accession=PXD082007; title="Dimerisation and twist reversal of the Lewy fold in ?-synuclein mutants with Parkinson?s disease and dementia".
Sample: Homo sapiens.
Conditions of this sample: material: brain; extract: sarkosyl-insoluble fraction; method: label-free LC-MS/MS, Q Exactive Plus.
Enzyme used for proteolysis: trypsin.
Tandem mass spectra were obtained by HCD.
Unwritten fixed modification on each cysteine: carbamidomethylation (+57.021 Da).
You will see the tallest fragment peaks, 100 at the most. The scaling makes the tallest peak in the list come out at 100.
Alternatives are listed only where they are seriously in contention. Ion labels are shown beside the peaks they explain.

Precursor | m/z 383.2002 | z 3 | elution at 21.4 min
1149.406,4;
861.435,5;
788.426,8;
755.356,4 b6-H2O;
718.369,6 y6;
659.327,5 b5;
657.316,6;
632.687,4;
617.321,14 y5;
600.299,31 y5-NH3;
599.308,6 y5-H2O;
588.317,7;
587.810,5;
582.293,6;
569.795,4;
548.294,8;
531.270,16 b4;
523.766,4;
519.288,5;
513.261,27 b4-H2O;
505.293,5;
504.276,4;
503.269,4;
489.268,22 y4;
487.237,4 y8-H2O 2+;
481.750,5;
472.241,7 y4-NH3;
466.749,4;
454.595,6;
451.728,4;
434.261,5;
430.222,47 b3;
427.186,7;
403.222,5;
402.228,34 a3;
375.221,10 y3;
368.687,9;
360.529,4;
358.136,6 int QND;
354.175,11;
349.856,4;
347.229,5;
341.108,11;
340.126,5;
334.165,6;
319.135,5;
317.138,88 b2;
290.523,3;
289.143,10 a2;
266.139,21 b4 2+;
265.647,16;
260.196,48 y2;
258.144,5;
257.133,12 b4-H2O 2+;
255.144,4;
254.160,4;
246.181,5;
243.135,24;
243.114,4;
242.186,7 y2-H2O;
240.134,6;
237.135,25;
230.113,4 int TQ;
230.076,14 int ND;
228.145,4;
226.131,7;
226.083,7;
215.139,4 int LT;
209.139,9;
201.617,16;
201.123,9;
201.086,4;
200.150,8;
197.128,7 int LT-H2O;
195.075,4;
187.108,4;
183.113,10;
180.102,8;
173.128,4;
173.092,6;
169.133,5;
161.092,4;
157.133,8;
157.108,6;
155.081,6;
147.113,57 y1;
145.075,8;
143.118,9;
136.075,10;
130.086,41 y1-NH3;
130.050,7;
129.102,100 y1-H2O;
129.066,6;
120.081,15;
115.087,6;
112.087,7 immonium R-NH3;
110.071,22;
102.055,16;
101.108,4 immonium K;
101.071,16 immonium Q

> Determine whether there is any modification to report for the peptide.
Negative.

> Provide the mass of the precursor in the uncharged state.
First m/z − 1.00728, then × 3: 1146.579 Da.

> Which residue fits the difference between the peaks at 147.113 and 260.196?
gap=113.083; residue=leucine or isoleucine (L/I); residue mass=113.084

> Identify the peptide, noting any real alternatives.
RCLTQNDLK - 99%

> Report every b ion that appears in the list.
b2, b3, b4 and b5.

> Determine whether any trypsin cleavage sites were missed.
missed=1; after R1.

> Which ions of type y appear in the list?
y1, y2, y3, y4, y5 and y6.

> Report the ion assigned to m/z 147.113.
The signal at m/z 147.113 is annotated y1: the last residue (K), charge 1+.